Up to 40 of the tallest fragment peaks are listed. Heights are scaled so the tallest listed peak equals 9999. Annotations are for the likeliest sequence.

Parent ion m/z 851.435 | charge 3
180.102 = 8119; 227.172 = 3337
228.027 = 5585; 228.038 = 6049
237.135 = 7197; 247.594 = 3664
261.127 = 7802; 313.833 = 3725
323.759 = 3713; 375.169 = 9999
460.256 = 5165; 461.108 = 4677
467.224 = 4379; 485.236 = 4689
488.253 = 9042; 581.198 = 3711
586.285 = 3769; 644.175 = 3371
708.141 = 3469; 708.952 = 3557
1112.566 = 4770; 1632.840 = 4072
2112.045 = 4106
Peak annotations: 261.127 b2; 375.169 b3; 460.256 a4; 467.224 y4-H2O; 485.236 y4; 488.253 b4; 586.285 y5; 1112.566 y10
Ranking:
1. LM[Oxidation]NLPDINTLEVAGDIQLTHVET (high, 90%)
Elemental formula: C110H182N28O39S
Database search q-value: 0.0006
Species: Rattus norvegicus

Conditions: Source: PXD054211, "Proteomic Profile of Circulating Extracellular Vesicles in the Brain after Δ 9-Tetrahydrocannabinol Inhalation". Species sampled: Rattus norvegicus. Experimental condition: strain: Wistar; material: cerebrospinal fluid extracellular vesicles; extract: size-exclusion EV isolation, RIPA lysis, tryptic digest. The protein sample was treated with trypsin for digestion. MS used: Q Exactive HF-X.